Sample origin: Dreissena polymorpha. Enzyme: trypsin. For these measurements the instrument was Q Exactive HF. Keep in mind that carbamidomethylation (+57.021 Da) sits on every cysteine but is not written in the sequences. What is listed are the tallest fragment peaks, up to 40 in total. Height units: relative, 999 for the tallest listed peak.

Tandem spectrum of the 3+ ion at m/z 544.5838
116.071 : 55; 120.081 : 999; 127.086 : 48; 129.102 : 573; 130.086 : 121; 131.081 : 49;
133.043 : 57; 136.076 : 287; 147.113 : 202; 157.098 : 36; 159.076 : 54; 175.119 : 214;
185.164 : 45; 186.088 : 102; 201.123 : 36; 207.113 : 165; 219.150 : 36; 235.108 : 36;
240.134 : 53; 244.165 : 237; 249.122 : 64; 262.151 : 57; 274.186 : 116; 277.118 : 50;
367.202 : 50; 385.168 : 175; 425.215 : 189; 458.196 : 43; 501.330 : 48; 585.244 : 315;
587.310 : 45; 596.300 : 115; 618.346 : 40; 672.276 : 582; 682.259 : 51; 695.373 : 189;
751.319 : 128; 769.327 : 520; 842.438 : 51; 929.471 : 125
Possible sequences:
* FEKLSEEPSCYSR	0.99
PTMs: only the fixed ones
Precursor mass error: -0.1 ppm
Matched intensity: 58%
Backbone bonds with an ion: 7 of 12
Taxon: Dreissena polymorpha
Assignments:
175.119: y1 +R
262.151: y2 +S
425.215: y3 +Y
585.244: y4 +C
672.276: y5 +S
769.327: y6 +P
385.168: y6(2+)
277.118: b2 +FE
751.319: y6-H2O
249.122: a2
201.123: internal-LS
120.081: F immonium
133.043: C(cam) immonium
136.076: Y immonium